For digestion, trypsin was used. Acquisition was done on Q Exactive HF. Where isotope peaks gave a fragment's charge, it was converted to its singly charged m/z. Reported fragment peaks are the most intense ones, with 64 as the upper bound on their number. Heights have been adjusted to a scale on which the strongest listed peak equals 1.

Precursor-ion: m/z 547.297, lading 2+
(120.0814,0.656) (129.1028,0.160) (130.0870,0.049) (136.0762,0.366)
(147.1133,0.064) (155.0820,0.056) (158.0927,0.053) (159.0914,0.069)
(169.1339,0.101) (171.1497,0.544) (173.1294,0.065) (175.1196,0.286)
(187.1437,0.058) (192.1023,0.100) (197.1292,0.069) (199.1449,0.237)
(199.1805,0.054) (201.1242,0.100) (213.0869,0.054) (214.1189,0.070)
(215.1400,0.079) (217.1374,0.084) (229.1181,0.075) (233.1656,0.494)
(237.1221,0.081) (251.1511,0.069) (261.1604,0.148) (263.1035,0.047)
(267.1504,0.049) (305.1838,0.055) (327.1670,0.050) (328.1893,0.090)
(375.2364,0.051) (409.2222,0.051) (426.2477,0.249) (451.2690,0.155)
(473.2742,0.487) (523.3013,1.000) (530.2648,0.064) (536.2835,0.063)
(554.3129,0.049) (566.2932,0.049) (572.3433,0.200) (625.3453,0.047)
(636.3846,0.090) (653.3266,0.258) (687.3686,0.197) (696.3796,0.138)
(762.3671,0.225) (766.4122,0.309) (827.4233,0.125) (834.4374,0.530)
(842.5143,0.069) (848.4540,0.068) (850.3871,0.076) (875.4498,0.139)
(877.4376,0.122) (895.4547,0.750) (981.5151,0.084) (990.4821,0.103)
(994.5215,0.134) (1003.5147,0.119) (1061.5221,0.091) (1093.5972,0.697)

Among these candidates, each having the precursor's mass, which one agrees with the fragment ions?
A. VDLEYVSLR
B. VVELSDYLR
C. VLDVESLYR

Option B: VVELSDYLR. Matched b and y fragment ions: 5 for A, 10 for B and 5 for C.

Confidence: 0.99
Identified fragments: 175.1196 y1 | 451.2690 y3 | 566.2932 y4 | 653.3266 y5 | 327.1670 y5²⁺ | 766.4122 y6 | 895.4547 y7 | 994.5215 y8 | 199.1449 b2 | 328.1893 b3 | 158.0927 y1-NH3 | 877.4376 y7-H2O | 171.1497 a2 | 1093.5972 p | 136.0762 Imm-Y